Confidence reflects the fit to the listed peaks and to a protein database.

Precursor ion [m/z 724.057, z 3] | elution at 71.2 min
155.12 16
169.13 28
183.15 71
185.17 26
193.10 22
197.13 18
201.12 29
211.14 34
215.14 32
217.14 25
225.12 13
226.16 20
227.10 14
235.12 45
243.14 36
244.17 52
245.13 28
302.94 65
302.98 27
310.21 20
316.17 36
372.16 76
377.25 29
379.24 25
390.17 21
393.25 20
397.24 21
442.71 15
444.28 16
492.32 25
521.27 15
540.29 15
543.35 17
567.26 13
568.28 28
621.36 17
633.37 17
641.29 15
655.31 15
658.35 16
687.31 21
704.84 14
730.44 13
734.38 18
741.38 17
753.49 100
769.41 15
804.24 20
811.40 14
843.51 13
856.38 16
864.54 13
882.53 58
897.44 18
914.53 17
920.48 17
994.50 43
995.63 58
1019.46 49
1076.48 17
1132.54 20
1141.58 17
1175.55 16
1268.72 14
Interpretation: EIM[+15.9949]PVSTQACVIEPIVSIPK, confident
Theoretical neutral mass: 2169.1425 Da
Cleavages seen: 10 of 19
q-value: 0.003
Source protein: Histone acetyltransferase KAT6A (KAT6A, Q92794)
Measured neutral mass: 2169.149 Da
Order not fixed by the main ion series: E1-I2, P4-Q8, A9-C10, P14-I15, S17-I18, P19-K20
Annotation:
mz,ion
244.17,y2
444.28,y4
543.35,y5
753.49,y7
377.25,y7++
882.53,y8
1268.72,y12
243.14,b2
390.17,b3
1076.48,b10
1175.55,b11
226.16,y2-H2O
225.12,b2-H2O
372.16,b3-H2O
568.28,b5-H2O
655.31,b6-H2O
215.14,a2
310.21,internal-PIV
316.17,internal-CVI
397.24,internal-PIVS

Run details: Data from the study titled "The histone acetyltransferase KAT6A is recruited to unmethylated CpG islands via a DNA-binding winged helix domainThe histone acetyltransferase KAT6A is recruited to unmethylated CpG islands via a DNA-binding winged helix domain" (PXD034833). The sample analysed here came from Homo sapiens. Affinity purification–mass spectrometry to identify interaction partners of the histone acetyltransferase KAT6A. FLAG-HA-tagged wild-type KAT6A, a winged helix WH1 KQ-AA DNA-binding mutant and a FLAG-HA-GFP control were stably expressed in HEK293 cells and immunoprecipitated, in biological triplicates. Sample details: strain: HEK293; material: cells; extract: FLAG immunoprecipitation. Proteolysis: trypsin. Spectra from Q Exactive HF, fragmentation method HCD.